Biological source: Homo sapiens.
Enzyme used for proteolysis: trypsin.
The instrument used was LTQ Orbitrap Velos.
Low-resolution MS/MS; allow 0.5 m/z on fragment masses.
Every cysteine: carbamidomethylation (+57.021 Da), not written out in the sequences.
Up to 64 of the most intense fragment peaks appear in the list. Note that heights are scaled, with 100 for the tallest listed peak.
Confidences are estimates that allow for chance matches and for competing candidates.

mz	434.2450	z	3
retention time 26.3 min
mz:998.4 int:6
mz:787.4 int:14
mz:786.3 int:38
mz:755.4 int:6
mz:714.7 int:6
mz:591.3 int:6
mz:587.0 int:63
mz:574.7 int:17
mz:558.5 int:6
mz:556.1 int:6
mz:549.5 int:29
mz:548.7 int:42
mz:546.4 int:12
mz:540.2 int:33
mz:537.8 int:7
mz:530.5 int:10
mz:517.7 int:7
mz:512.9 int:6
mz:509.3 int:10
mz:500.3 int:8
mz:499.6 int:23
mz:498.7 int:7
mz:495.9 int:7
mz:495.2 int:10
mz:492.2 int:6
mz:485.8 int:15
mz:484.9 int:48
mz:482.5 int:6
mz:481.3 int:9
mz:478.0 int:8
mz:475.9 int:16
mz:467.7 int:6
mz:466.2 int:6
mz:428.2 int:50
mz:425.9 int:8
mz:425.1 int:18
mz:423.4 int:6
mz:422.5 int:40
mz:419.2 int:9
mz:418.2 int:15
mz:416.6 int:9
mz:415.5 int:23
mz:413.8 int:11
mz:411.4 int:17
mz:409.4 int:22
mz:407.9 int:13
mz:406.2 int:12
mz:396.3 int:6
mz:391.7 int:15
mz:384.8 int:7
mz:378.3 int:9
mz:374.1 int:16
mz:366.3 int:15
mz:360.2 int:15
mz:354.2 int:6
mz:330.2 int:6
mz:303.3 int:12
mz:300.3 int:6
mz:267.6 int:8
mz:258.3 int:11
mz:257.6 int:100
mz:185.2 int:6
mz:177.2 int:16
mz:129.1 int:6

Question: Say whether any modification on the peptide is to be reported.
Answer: No, none to report.

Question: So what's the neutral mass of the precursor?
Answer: 1299.713 Da, which is the difference m/z − 1.00728 multiplied by 3.

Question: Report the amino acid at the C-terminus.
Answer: Residue: lysine (K).

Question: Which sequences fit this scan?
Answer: GFKFFQKDRK [99%]

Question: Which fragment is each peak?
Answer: y1-H2O at 129.1, a2 at 177.2, y2 at 303.3, y8+++ at 366.3, b6++ at 378.3, y6++ at 411.4, y9+++ at 415.5, y3 at 418.2, p-H2O+++ at 428.2, y7-H2O++ at 475.9, y7++ at 484.9, b8++ at 499.6, y4 at 546.4, y8++ at 548.7, b6 at 755.4, b8 at 998.4

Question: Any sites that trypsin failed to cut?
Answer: 3 in total, after K3, K7 and R9.